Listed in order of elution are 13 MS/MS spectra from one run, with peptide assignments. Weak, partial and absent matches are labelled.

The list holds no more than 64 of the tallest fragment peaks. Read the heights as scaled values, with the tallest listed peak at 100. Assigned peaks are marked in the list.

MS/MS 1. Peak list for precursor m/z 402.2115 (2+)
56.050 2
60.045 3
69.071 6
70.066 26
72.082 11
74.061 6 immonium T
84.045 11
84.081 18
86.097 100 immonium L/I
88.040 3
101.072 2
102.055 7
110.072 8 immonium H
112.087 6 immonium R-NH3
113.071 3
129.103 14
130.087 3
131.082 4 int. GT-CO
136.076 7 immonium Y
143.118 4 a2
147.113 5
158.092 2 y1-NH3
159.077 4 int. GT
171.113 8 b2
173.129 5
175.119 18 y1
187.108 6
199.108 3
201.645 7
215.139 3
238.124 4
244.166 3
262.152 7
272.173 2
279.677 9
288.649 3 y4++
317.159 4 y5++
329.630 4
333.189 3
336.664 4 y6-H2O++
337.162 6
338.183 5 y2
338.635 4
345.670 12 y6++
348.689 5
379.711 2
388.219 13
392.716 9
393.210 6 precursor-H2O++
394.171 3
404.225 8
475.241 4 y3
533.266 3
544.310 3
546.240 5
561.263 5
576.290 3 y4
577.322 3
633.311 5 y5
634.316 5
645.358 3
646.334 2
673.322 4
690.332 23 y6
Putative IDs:
* IGGTHYR | 0.99
Mass error: -0.2 ppm
Intensity explained: 48%
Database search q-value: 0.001

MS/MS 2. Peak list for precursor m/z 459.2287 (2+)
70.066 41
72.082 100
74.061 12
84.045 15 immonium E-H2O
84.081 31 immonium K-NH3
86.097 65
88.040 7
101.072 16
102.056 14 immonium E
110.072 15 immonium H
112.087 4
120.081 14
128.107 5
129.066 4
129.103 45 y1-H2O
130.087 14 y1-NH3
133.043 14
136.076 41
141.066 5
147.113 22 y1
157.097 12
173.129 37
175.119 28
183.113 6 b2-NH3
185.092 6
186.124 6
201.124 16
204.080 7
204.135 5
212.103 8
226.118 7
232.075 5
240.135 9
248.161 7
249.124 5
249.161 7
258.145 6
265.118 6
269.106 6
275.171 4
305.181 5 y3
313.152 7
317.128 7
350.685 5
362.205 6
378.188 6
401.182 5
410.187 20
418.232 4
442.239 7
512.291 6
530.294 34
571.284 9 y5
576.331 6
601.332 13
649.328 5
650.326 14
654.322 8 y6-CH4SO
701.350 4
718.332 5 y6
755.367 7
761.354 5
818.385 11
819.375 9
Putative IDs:
* KAM[+15.9949]HEASK | 0.70
* another sequence or form | 0.30

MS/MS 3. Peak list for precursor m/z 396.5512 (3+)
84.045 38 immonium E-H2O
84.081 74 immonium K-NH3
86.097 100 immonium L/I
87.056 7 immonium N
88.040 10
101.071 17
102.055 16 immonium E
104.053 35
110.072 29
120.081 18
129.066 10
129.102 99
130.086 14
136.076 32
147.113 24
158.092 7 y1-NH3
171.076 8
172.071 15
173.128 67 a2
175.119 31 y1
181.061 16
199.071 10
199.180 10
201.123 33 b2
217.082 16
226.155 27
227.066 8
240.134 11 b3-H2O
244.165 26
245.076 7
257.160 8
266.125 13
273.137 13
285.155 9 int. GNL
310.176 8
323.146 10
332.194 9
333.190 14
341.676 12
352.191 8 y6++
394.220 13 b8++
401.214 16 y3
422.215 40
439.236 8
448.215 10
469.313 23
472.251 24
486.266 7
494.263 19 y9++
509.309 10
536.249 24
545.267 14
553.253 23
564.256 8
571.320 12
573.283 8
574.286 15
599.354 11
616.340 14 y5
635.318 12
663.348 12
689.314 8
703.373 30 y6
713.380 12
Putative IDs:
* TVGNLSSKPER | 0.99
Mass error: +1.0 ppm
Intensity explained: 38%
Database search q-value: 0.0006

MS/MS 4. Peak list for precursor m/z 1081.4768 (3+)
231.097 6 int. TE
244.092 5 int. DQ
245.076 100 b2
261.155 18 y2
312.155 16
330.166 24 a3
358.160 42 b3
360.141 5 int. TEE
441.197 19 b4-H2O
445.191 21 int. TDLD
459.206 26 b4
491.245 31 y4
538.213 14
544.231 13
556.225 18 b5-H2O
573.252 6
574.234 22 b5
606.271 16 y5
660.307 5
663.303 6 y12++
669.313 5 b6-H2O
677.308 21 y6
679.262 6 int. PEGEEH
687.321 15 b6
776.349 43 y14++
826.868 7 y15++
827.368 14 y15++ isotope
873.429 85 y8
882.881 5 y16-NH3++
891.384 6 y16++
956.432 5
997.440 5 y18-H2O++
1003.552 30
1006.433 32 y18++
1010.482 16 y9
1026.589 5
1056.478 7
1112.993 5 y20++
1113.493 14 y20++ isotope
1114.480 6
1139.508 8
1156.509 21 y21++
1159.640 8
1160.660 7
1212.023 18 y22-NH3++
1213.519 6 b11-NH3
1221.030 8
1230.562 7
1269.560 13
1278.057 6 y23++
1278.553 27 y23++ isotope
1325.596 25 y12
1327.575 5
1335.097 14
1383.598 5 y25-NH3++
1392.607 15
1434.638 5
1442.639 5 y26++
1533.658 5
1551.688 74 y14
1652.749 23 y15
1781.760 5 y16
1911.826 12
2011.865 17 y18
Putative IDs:
* DELTDLDQSNVTEETPEGEEHPVADTENK via the M+1 peak | 0.90
Intensity explained: 80%

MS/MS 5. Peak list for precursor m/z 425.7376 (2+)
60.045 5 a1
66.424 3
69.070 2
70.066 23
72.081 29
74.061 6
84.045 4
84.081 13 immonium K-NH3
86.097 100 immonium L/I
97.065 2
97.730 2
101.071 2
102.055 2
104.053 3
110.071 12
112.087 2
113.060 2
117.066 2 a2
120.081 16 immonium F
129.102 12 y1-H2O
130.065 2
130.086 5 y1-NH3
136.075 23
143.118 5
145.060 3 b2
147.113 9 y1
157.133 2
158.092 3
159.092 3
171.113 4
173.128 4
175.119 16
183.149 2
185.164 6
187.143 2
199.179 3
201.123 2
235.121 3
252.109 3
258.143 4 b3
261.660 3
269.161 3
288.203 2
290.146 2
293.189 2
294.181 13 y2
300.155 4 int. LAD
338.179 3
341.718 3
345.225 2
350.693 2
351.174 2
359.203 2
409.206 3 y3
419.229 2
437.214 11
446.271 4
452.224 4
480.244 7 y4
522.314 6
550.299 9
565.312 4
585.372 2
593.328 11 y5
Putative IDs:
* SGILADFK | 0.99
Mass error: +1.2 ppm
Intensity explained: 46%
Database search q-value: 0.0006

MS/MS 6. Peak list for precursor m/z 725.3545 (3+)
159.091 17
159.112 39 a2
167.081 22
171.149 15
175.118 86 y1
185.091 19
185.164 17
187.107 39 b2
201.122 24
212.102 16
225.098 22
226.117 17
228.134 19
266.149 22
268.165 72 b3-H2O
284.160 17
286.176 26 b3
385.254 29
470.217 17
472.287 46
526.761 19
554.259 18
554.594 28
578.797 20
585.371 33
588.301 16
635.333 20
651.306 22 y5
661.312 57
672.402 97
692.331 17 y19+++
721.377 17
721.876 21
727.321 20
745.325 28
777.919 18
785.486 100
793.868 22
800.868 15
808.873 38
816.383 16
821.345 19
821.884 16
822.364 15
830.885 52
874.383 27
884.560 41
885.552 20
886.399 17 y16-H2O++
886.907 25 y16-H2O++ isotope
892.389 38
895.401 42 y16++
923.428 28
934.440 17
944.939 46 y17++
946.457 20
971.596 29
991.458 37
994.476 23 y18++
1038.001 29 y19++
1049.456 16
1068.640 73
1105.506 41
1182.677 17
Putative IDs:
* VSVVEPGNFIAATSLYSPER + a calcium ion in place of two protons (+37.947 Da) (site open) | 0.30
* PSPEQAQWWEDFSLPSLR via the M+1 peak | 0.10
* another sequence or form | 0.60
Another sequence also explains some of the peaks.

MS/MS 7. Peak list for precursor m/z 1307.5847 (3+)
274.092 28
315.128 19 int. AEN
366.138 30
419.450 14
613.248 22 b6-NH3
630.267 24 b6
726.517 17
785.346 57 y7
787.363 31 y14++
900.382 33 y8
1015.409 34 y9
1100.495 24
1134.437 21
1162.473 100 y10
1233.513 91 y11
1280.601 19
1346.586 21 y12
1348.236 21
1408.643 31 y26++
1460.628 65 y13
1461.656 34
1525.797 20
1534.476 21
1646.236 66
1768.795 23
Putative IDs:
* SEAENVGENSSPC[+57.0215]SSGTQQVQGIINLAFDDGAEHESR via the M+1 peak | 0.70
* SEAENVGEN[+0.9840]SSPC[+57.0215]SSGTQQVQGIINLAFDDGAEHESR | 0.15
* another sequence or form | 0.15
A deamidated peptide is hard to tell from a heavier isotope of the unmodified one.

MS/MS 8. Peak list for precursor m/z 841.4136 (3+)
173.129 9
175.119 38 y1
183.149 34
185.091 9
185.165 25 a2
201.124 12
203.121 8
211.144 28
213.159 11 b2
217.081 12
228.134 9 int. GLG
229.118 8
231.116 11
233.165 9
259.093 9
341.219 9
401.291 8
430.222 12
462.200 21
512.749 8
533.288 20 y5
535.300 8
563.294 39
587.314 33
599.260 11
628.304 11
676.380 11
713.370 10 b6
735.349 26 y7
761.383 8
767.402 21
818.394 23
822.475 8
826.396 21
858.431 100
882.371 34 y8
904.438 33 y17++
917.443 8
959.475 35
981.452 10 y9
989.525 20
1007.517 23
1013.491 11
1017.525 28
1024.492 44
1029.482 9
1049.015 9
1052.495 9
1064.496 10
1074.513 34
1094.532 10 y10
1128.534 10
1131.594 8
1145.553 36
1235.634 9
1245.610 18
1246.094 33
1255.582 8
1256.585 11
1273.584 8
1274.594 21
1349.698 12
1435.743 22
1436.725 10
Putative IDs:
* LVEEEIVSPSDLDLVM[+15.9949]SDGLGMR via the M+2 peak | 0.90
Intensity explained: 19%
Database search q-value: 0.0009

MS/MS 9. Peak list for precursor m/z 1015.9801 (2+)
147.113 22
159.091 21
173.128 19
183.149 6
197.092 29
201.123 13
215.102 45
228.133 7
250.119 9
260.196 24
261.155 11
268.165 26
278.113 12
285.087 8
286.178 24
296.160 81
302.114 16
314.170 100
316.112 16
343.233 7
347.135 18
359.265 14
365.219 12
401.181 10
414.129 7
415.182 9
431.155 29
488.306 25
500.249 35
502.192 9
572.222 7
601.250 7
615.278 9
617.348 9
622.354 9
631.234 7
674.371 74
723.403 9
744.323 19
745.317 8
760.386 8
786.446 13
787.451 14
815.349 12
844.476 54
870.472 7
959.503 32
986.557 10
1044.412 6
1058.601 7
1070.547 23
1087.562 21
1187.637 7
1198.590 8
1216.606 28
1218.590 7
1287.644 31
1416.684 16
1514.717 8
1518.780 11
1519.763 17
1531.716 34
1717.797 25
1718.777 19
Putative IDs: unassigned

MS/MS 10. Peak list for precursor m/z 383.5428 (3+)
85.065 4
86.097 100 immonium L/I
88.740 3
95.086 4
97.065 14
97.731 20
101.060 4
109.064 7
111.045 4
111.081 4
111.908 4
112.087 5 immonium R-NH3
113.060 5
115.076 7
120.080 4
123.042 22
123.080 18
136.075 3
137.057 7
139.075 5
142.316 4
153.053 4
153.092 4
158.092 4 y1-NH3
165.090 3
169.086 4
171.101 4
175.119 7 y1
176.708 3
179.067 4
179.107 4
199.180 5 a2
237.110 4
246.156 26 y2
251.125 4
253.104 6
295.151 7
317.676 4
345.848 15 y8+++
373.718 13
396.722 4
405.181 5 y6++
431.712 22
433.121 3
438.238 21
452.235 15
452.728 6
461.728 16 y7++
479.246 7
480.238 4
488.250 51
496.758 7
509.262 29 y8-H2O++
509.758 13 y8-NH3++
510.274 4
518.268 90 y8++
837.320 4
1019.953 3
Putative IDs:
* LLLPWLEAR and a calcium ion in place of two protons (+37.947 Da), position not fixed by the fragments | 0.90

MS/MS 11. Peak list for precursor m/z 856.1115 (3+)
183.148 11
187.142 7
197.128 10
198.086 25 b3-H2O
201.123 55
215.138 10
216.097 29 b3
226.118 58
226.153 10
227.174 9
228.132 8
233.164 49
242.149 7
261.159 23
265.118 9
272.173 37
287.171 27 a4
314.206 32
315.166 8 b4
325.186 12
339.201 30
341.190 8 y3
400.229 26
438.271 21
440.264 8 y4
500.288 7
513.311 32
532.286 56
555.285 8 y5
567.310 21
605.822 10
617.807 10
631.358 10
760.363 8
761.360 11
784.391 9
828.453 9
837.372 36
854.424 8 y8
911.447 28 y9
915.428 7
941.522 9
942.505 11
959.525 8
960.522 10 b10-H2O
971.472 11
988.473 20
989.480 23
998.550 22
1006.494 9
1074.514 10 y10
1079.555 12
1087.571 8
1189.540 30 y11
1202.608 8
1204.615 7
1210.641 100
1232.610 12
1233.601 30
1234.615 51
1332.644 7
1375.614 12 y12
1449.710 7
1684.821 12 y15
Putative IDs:
* ASGVPQLVEPVLWDYGADLDVHGK via the M+1 peak | 0.90
Intensity explained: 18%
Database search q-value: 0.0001

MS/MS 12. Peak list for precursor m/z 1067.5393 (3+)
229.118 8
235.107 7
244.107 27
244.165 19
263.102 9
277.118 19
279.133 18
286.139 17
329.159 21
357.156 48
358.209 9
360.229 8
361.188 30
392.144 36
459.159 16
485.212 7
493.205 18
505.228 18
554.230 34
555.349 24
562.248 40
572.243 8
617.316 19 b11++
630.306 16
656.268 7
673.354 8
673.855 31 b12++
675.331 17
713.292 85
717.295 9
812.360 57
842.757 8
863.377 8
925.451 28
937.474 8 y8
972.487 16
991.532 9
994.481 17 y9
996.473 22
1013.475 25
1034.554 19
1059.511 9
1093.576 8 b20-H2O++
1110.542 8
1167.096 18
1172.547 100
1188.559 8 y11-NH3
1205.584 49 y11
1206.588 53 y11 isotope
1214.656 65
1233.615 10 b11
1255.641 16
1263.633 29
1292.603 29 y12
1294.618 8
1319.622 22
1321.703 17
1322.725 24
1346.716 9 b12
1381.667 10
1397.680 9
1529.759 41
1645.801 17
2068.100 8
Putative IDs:
* LVQHPELSNSQLLADFLSPNGGETQFLDK via the M+3 peak | 0.60
* another sequence or form | 0.40

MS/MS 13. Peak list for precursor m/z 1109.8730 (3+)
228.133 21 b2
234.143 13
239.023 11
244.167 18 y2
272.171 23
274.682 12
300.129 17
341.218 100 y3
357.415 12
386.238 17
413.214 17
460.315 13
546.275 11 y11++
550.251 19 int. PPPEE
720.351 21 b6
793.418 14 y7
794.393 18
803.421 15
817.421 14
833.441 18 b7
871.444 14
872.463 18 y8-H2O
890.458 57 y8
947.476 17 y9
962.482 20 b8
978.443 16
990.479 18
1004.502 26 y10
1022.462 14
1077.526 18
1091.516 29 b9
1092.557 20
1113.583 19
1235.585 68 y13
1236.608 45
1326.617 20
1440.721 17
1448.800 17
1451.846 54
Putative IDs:
* NITDYLIEEVSAEEEELLGSSGGPPPEEPPK via the M+2 peak | 0.90
Intensity explained: 50%
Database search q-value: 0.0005

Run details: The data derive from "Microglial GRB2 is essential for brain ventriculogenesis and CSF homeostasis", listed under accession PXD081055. organism=Mus musculus. Sample conditions: material: whole brain; genotype: wild type (Grb2 fl/fl control). Digest: trypsin. Note that the data were acquired on Q Exactive Plus with HCD fragmentation.